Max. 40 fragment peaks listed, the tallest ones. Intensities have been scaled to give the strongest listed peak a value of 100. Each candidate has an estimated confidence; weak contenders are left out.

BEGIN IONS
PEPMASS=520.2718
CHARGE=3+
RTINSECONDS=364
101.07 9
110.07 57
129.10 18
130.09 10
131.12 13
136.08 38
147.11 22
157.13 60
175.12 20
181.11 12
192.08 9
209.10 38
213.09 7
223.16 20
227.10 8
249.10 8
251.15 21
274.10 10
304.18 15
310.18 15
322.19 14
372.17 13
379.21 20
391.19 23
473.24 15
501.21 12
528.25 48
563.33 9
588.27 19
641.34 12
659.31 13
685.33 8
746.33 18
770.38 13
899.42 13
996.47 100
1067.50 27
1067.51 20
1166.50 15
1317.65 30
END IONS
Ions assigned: 175.12 is y1 +R | 391.19 is y3 +TD | 528.25 is y4 +H | 641.34 is y5 +L | 770.38 is y6 +E | 899.42 is y7 +E | 996.47 is y8 +P | 1067.51 is y9 +A | 1317.65 is y11 +HL | 379.21 is b3 +LQH | 563.33 is b5 +LA | 322.19 is b6-NH3^2 | 223.16 is internal HL-CO | 227.10 is internal PE | 251.15 is internal HL | 101.07 is immonium Q | 110.07 is immonium H
Call: LQHLAPEELHTDR
Reliability: 99%
Theoretical neutral mass: 1557.7900 Da
Precursor mass error: +2.3 ppm
Intensity explained: 51%
Bonds covered: 10 of 12
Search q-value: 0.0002
Precursor neutral mass: 1557.794 Da
Probable co-eluting peptide: AIAHYEQSADYYK (3+, m/z 520.24): 147.11 is y1 | 310.18 is y2 | 473.24 is y3 | 588.27 is y4 | 685.33 is b6 | 746.33 is y6 | 1166.50 is y9

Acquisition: Digested with trypsin. Data were collected on Orbitrap Fusion Lumos.